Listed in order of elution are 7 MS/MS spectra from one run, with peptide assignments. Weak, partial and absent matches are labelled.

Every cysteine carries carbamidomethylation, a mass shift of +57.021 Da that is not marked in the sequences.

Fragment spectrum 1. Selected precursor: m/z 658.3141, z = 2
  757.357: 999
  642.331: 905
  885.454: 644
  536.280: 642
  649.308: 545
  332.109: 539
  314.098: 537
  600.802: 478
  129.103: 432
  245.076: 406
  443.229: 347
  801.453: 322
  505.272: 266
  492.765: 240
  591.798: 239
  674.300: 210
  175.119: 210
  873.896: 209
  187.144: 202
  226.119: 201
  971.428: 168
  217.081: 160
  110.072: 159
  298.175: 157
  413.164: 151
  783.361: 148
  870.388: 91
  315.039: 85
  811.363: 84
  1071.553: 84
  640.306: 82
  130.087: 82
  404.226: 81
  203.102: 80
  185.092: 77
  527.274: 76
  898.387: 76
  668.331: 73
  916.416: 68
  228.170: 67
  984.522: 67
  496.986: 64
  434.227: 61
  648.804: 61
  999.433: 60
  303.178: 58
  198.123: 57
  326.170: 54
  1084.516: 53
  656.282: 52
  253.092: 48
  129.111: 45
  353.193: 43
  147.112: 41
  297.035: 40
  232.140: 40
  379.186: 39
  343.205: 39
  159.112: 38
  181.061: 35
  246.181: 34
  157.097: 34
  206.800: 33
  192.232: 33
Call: DESVKDHTTAGR
Chance of being right: 0.99
Alternatives: -
Observed mass: 1314.614 Da
Matched peaks:
110.072	imm(H)
175.119	y1
185.092	internal TT-H2O
203.102	internal TT
217.081	a2
228.170	internal VK
232.140	y2
245.076	b2
253.092	internal DH
303.178	y3
314.098	b3-H2O
332.109	b3
379.186	y7^2+
404.226	y4
413.164	b4-H2O
434.227	y8-H2O^2+
443.229	y8^2+
492.765	y9^2+
505.272	y5
527.274	y10-H2O^2+
536.280	y10^2+
591.798	y11-H2O^2+
600.802	y11^2+
642.331	y6
649.308	precursor-H2O^2+
656.282	b6-H2O
674.300	b6
757.357	y7
783.361	a7
811.363	b7
885.454	y8
984.522	y9
1071.553	y10

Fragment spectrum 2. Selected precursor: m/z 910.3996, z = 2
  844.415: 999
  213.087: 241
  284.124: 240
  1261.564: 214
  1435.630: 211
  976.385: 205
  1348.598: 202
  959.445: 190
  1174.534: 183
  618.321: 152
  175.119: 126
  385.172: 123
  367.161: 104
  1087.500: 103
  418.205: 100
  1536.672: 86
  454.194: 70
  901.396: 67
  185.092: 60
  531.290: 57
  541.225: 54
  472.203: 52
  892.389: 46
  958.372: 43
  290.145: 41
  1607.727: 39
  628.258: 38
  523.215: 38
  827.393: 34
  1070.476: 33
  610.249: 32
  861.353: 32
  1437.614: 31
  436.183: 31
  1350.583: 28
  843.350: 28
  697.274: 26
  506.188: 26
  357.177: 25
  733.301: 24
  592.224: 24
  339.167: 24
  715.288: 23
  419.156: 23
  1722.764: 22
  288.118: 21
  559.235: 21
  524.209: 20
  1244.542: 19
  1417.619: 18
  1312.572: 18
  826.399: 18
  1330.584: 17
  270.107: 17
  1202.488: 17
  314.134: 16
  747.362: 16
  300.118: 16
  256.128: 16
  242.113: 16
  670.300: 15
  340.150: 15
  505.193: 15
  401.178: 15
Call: PN(deam)ATSSSSQDPESLQDR
Chance of being right: 0.99
Alternatives: -
Observed mass: 1818.785 Da
Matched peaks:
175.119	y1
185.092	a2
213.087	b2
256.128	a3
270.107	internal N(deam)AT-H2O
284.124	b3
288.118	internal N(deam)AT
290.145	y2
314.134	internal PES
357.177	a4
367.161	b4-H2O
385.172	b4
401.178	y3-NH3
418.205	y3
454.194	b5-H2O
472.203	b5
531.290	y4
541.225	b6-H2O
559.235	b6
618.321	y5
628.258	b7-H2O
670.300	internal PESLQD
715.288	b8-H2O
733.301	b8
747.362	y6
826.399	y7-H2O
827.393	y7-NH3
843.350	b9-H2O
844.415	y7
861.353	b9
901.396	precursor-H2O^2+
958.372	b10-H2O
959.445	y8
976.385	b10
1070.476	y9-NH3
1087.500	y9
1174.534	y10
1202.488	b12
1244.542	y11-NH3
1261.564	y11
1330.584	y12-H2O
1348.598	y12
1417.619	y13-H2O
1435.630	y13
1536.672	y14
1607.727	y15

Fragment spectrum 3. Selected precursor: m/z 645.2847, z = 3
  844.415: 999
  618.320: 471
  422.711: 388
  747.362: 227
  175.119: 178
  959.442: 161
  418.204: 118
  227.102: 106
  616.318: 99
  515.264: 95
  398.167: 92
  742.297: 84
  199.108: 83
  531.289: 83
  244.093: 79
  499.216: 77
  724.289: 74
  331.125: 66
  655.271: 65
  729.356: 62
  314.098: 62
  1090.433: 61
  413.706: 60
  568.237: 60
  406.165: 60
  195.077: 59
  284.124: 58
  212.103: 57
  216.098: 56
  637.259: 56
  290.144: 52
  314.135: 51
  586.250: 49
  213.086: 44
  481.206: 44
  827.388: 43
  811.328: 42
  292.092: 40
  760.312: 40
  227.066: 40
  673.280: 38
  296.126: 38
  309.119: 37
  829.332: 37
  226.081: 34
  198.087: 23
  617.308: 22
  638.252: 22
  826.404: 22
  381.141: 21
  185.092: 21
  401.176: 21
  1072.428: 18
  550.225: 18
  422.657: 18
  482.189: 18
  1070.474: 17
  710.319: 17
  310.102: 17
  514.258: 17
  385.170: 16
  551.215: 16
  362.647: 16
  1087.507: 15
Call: NPN(deam)ATSSSSQDPESLQDR
Chance of being right: 0.50
Alternatives: N(deam)PNATSSSSQDPESLQDR 0.50
The doubt is over which residue is modified.
Observed mass: 1932.832 Da
Matched peaks, taking the likeliest candidate:
175.119	y1
185.092	internal PN(deam)-CO
195.077	b2-NH3
198.087	internal SQ-H2O
199.108	internal PE-CO
212.103	b2
213.086	internal PN(deam)
216.098	internal SQ
227.102	internal PE
244.093	internal QD
284.124	internal PN(deam)A
290.144	y2
296.126	internal PES-H2O
309.119	b3-H2O
310.102	b3-NH3
314.135	internal PES
331.125	internal SQD
381.141	b4-NH3
385.170	internal PN(deam)AT
398.167	b4
401.176	y3-NH3
413.706	y7-H2O^2+
418.204	y3
422.711	y7^2+
481.206	b5-H2O
482.189	b5-NH3
499.216	b5
514.258	y4-NH3
531.289	y4
568.237	b6-H2O
586.250	b6
618.320	y5
655.271	b7-H2O
673.280	b7
729.356	y6-H2O
742.297	b8-H2O
747.362	y6
760.312	b8
826.404	y7-H2O
827.388	y7-NH3
829.332	b9-H2O
844.415	y7
959.442	y8
1070.474	y9-NH3
1072.428	b11-H2O
1087.507	y9
1090.433	b11

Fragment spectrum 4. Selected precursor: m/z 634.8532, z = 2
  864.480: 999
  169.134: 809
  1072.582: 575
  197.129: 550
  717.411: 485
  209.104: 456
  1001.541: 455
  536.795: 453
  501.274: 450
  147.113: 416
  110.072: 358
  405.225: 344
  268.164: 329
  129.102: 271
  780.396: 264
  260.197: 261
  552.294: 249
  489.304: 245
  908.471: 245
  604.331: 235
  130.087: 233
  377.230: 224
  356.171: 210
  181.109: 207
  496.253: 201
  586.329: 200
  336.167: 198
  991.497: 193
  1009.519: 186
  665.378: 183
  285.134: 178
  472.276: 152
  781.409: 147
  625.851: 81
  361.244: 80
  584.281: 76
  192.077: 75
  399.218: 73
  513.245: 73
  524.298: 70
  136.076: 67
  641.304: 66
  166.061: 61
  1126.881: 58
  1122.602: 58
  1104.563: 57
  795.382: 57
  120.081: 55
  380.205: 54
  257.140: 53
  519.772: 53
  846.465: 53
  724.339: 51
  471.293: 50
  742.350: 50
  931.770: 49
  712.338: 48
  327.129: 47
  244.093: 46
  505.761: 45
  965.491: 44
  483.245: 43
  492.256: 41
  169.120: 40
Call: PVAHFIDQTLK
Chance of being right: 0.99
Alternatives: -
Observed mass: 1267.692 Da
Matched peaks:
110.072	imm(H)
120.081	imm(F)
129.102	y1-H2O
130.087	y1-NH3
147.113	y1
169.134	a2
181.109	internal AH-CO
197.129	b2
209.104	internal AH
244.093	internal DQ
257.140	internal HF-CO
260.197	y2
268.164	b3
285.134	internal HF
356.171	internal AHF
361.244	y3
377.230	a4
405.225	b4
471.293	y4-H2O
472.276	y4-NH3
489.304	y4
496.253	b9-H2O^2+
501.274	y8^2+
513.245	internal HFID
524.298	a5
536.795	y9^2+
552.294	b5
586.329	y10^2+
604.331	y5
625.851	precursor-H2O^2+
665.378	b6
717.411	y6
780.396	b7
846.465	y7-H2O
864.480	y7
908.471	b8
991.497	b9-H2O
1001.541	y8
1009.519	b9
1072.582	y9
1122.602	b10

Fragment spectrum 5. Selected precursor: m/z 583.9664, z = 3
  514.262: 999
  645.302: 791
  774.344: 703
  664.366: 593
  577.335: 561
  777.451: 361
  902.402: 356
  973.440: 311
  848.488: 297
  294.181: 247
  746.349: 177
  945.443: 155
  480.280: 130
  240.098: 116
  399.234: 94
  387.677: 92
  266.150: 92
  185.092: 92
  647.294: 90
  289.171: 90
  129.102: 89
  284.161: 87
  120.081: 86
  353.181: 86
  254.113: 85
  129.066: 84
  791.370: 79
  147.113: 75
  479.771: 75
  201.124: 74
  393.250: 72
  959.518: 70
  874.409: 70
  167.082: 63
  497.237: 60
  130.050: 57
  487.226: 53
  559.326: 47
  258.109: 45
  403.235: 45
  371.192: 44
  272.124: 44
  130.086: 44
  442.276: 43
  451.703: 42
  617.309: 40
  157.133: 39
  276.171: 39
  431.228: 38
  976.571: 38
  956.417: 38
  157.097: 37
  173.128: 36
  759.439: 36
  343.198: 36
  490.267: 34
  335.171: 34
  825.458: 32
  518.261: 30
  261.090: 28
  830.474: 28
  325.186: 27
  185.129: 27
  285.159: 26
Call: RLEDMEQALSPSVFK
Chance of being right: 0.99
Alternatives: -
Observed mass: 1748.877 Da
Matched peaks:
120.081	imm(F)
129.102	y1-H2O
130.086	y1-NH3
147.113	y1
157.097	internal SP-CO
157.133	internal AL-CO
167.082	internal SP-H2O
173.128	internal LS-CO
185.092	internal SP
185.129	internal AL
201.124	internal LS
240.098	internal EQ-H2O
254.113	internal SPS-H2O
258.109	internal EQ
261.090	internal ME
266.150	internal PSV-H2O
272.124	internal SPS
276.171	y2-H2O
284.161	internal PSV
289.171	y5^2+
294.181	y2
371.192	internal SPSV
387.677	b6^2+
393.250	y3
399.234	b3
431.228	internal PSVF
451.703	b7^2+
479.771	y9-H2O^2+
480.280	y4
487.226	b8^2+
497.237	b4-NH3
514.262	b4
559.326	y5-H2O
577.335	y5
617.309	a5
645.302	b5
664.366	y6
746.349	a6
759.439	y7-H2O
774.344	b6
777.451	y7
830.474	y8-H2O
848.488	y8
874.409	a7
902.402	b7
945.443	a8
956.417	b8-NH3
959.518	y9-NH3
973.440	b8

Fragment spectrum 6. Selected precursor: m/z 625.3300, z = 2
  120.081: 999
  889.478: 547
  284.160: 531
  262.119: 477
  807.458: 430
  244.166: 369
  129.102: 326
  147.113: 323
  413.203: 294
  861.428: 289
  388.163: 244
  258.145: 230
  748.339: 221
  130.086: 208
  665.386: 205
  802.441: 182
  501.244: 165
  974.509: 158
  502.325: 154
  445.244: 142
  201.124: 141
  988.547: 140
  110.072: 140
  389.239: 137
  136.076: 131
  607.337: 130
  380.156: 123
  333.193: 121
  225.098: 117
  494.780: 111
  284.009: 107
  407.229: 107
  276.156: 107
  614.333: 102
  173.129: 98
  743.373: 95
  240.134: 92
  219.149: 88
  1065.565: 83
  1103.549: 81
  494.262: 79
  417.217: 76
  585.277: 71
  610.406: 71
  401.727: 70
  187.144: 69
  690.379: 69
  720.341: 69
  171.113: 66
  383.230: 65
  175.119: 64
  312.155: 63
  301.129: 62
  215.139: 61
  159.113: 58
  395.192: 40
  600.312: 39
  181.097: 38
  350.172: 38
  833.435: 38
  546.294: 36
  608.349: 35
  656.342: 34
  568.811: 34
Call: GGFVSHYLLEK
Chance of being right: 0.99
Alternatives: -
Observed mass: 1248.645 Da
Matched peaks:
110.072	imm(H)
120.081	imm(F)
129.102	y1-H2O
130.086	y1-NH3
136.076	imm(Y)
147.113	y1
225.098	internal SH
258.145	y2-H2O
262.119	b3
276.156	y2
301.129	internal HY
333.193	y5^2+
388.163	internal SHY
389.239	y3
401.727	y6^2+
445.244	y7^2+
494.780	y8^2+
501.244	internal SHYL
502.325	y4
585.277	b6
665.386	y5
748.339	b7
802.441	y6
833.435	a8
861.428	b8
889.478	y7
974.509	b9
988.547	y8
1103.549	b10

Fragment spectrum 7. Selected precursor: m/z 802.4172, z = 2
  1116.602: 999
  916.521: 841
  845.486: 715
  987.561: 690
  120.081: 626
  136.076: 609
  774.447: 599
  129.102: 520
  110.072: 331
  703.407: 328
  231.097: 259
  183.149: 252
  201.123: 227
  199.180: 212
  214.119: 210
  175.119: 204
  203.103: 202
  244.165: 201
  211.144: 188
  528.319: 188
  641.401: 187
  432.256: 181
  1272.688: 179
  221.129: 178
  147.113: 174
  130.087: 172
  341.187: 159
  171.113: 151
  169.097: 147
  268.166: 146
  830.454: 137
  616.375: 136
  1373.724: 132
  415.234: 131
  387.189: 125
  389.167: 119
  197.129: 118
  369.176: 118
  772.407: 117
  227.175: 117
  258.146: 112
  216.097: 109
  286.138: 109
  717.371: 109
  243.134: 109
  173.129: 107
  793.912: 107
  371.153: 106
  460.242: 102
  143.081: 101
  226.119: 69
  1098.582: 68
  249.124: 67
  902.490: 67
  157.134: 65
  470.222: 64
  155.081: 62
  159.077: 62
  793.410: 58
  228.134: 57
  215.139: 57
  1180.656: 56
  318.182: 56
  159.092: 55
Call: TETGVEAAAASAISVAR
Chance of being right: 0.99
Alternatives: -
Observed mass: 1602.820 Da
Matched peaks:
143.081	internal AA
159.077	internal TG
171.113	internal VA
173.129	internal IS-CO
175.119	y1
201.123	internal IS
203.103	a2
214.119	internal AAA
231.097	b2
258.146	internal TGV
286.138	internal GVE
371.153	b4-H2O
387.189	internal ETGV
389.167	b4
415.234	y4-NH3
432.256	y4
470.222	b5-H2O
528.319	y5-NH3
616.375	y6
703.407	y7
774.447	y8
793.410	precursor-H2O^2+
793.912	precursor-NH3^2+
845.486	y9
916.521	y10
987.561	y11
1098.582	y12-H2O
1116.602	y12
1272.688	y14
1373.724	y15

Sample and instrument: Sample: Homo sapiens. MS2 fragmentation method: HCD.